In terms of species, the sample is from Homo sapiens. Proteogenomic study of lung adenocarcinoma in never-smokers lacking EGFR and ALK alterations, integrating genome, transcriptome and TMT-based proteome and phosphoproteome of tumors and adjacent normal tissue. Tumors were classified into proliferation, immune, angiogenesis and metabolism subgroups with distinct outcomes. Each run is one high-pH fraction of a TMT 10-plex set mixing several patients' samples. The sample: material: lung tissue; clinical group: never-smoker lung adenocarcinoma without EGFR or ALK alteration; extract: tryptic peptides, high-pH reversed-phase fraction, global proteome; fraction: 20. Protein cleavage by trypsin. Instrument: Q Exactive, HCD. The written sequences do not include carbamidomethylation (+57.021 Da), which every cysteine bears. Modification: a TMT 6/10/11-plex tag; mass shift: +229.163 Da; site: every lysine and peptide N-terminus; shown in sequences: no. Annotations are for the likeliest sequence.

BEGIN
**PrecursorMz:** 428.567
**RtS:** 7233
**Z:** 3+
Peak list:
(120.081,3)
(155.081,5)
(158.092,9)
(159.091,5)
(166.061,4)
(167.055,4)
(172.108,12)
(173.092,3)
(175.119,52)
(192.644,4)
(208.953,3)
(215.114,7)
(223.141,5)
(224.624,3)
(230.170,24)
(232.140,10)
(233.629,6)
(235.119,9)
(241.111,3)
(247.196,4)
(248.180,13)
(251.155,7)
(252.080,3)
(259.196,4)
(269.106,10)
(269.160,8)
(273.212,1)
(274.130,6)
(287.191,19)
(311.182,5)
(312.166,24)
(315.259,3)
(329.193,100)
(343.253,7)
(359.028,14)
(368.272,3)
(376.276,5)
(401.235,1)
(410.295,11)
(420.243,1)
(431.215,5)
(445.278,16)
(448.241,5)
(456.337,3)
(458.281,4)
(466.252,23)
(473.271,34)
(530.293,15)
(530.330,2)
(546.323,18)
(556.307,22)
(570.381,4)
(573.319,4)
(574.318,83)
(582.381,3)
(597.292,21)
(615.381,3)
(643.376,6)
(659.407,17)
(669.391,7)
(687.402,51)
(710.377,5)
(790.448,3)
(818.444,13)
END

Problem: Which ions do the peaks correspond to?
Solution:
175.119 y1
232.140 y2
329.193 y3
466.252 y4
233.629 y4 2+
597.292 y5
710.377 y6
287.191 b1
473.271 b2
574.318 b3
687.402 b4
818.444 b5
158.092 y1-NH3
215.114 y2-NH3
311.182 y3-H2O
312.166 y3-NH3
448.241 y4-H2O
556.307 b3-H2O
669.391 b4-H2O
259.196 a1
445.278 a2
546.323 a3
659.407 a4
790.448 a5
155.081 internal-PG
235.119 internal-HP
241.111 internal-MH-CO
269.106 internal-MH
159.091 immonium W
230.170 cleaved tag

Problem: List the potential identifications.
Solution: GWTLMHPGR
Reliability: confident, 99%

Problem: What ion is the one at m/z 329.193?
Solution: That peak, m/z 329.193, is y3: the last 3 residues (PGR), charge 1+.

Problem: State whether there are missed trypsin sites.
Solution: Zero missed sites.

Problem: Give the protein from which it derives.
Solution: Procollagen-lysine,2-oxoglutarate 5-dioxygenase 1 (PLOD1, Q02809), residues 695 to 703.

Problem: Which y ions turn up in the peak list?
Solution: y1, y2, y3, y4, y5 and y6.